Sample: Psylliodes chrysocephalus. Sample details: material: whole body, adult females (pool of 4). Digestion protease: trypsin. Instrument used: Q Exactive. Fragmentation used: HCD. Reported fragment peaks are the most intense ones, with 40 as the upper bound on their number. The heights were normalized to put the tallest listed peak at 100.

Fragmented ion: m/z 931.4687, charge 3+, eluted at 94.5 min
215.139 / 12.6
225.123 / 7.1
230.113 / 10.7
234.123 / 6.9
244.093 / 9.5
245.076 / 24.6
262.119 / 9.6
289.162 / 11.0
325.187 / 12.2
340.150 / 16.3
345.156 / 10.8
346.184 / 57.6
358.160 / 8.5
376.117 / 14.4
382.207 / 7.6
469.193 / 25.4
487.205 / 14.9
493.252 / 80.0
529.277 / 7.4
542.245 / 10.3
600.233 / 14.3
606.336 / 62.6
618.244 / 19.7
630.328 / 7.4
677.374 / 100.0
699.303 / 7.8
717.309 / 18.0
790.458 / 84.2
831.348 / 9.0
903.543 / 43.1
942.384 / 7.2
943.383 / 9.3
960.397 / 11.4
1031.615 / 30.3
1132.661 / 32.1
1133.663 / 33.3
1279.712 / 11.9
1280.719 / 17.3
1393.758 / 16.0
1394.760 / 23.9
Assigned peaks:
215.139 → a2+
225.123 → b2-H2O+
230.113 → internal-TQ
234.123 → internal-NF-CO
244.093 → internal-NE
245.076 → internal-DE
262.119 → internal-NF
289.162 → y2+
325.187 → internal-PIN
340.150 → b3-H2O+
346.184 → y3+
358.160 → b3+
376.117 → internal-DEM
382.207 → internal-GPIN
469.193 → b4-H2O+
487.205 → b4+
493.252 → y4+
600.233 → b5-H2O+
606.336 → y5+
618.244 → b5+
677.374 → y6+
699.303 → b6-H2O+
717.309 → b6+
790.458 → y7+
831.348 → b7+
903.543 → y8+
942.384 → b8-H2O+
960.397 → b8+
1279.712 → y11+
1280.719 → y11+ 13C
1393.758 → y12+
1394.760 → y12+ 13C
Best candidate: ELDEMVNEATGPINFTQLLALFGNR
Assignment confidence: 99%
PTMs: none
Molecular formula: C123H194N32O40S
Monoisotopic mass: 2791.3851 Da
Cleavages seen: 15 of 24
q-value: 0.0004
Source protein: EF-hand domain-containing protein (PSYICH_LOCUS14767, A0A9P0D530)
Residues: 92-116
Species: Psylliodes chrysocephalus
Order not shown by the fragments: E1-D3, A9-I13, F15-Q17, N24-R25